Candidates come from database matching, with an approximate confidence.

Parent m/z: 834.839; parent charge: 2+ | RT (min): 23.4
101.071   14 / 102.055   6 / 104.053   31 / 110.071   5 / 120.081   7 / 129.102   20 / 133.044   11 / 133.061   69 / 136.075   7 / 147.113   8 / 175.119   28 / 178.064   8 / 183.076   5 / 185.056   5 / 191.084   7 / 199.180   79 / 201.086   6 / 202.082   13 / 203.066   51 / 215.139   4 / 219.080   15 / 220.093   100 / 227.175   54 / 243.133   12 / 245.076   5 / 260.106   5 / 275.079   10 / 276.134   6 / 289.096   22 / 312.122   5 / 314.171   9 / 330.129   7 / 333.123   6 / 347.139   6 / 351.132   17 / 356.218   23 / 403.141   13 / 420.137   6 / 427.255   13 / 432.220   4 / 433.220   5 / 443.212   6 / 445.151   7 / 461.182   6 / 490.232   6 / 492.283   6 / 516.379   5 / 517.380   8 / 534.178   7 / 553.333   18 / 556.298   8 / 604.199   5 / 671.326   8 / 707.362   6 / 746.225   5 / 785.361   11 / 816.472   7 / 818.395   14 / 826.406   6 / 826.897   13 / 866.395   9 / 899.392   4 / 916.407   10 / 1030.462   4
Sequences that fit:
#1 LIEAEDNMNC[+57.0215]QMSN | confident, 99%
Modified residues: carbamidomethylation on C10; Theoretical neutral mass: 1667.6589 Da; Matched intensity: 74%; Bond coverage: 10 of 13; From protein: Small nuclear ribonucleoprotein Sm D3 (SNRPD3, P62318); Protein positions: 32-45; Measured neutral mass: 1667.663 Da; Peptide ends: one end was not made by the enzyme
Ions assigned: [(101.071, "Imm-Q"), (102.055, "Imm-E"), (104.053, "Imm-M"), (133.044, "Imm-C(cam)"), (133.061, "y1"), (183.076, "int. EA-H2O"), (191.084, "int. MS-CO"), (199.180, "a2"), (201.086, "int. EA"), (202.082, "y2-H2O"), (203.066, "y2-NH3"), (215.139, "int. IE-CO"), (219.080, "int. MS"), (220.093, "y2"), (227.175, "b2"), (243.133, "int. IE"), (245.076, "int. ED"), (260.106, "int. QM"), (275.079, "int. NC[+57.0215]"), (289.096, "int. C[+57.0215]Q"), (314.171, "int. IEA"), (330.129, "int. EAE"), (333.123, "y3-H2O"), (347.139, "int. QMS"), (351.132, "y3"), (356.218, "b3"), (403.141, "int. NC[+57.0215]Q"), (420.137, "int. C[+57.0215]QM"), (427.255, "b4"), (443.212, "int. IEAE"), (461.182, "y4-H2O"), (534.178, "int. MNC[+57.0215]Q"), (556.298, "b5"), (671.326, "b6"), (785.361, "b7"), (916.407, "b8")]

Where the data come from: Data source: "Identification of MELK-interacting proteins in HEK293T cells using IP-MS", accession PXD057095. Sample: Homo sapiens. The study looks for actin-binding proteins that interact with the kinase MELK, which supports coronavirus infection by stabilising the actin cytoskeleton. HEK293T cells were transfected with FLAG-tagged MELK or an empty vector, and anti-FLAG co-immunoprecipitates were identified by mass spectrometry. Sample details: strain: HEK293T; material: cell lysate; extract: anti-FLAG immunoprecipitate, 3×FLAG peptide eluate; time: 48 h after transfection. Proteins were subjected to digestion with trypsin. Peptides were fragmented with HCD and the spectra were recorded on Q Exactive HF.